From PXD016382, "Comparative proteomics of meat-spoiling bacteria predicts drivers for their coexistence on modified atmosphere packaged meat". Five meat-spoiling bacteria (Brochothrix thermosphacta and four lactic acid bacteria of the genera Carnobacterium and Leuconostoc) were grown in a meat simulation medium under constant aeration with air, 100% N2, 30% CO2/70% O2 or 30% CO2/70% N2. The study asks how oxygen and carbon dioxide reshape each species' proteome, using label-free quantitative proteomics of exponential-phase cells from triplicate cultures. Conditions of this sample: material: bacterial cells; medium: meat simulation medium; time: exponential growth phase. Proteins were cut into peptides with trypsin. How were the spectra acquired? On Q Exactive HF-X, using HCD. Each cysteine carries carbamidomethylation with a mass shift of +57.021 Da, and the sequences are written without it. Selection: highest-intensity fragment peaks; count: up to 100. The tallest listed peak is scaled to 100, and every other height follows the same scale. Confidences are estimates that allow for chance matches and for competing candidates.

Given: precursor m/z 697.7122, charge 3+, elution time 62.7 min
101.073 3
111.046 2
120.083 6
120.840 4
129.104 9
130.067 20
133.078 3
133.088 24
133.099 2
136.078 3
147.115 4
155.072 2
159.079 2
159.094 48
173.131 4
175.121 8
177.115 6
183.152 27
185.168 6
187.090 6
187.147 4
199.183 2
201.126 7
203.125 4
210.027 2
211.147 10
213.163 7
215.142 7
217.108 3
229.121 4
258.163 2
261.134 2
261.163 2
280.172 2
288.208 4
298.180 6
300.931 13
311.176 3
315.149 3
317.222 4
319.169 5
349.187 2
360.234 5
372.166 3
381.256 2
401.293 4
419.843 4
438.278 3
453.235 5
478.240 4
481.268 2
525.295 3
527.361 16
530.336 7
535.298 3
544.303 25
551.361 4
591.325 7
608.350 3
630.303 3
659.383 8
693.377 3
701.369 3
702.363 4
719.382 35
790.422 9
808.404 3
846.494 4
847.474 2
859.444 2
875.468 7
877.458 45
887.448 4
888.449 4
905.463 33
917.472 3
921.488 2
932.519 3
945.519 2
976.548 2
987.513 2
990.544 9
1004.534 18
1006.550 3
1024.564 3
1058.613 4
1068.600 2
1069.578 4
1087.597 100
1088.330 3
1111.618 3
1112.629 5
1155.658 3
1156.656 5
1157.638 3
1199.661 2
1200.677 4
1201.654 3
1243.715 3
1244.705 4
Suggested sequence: KFSDIQWVPISMEEIIR (prob. 0.99)
PTMs: none
Calculated mass: 2090.0870 Da
Error: +13.2 ppm
Explained intensity: 62%
Bond coverage: 13 of 16
Measured neutral mass: 2090.115 Da
Fragment assignments:
- Imm-Q, 101.073
- Imm-F, 120.083
- Imm-W, 159.094
- int(IS-CO), 173.131
- y1, 175.121
- int(PI-CO), 183.152
- int(IS), 201.126
- int(PI), 211.147
- int(DI), 229.121
- b2-H2O, 258.163
- int(PIS-H2O), 280.172
- y2, 288.208
- int(PIS), 298.180
- int(QW), 315.149
- y3, 401.293
- b7++, 453.235
- b4, 478.240
- y4, 530.336
- y9-H2O++, 535.298
- y9++, 544.303
- b5, 591.325
- y5, 659.383
- b6-H2O, 701.369
- b6, 719.382
- y6, 790.422
- y7-H2O, 859.444
- y7, 877.458
- b7-H2O, 887.448
- b7-H2O iso1, 888.449
- b7, 905.463
- b8-NH3, 987.513
- y8, 990.544
- b8, 1004.534
- y9-H2O, 1069.578
- y9, 1087.597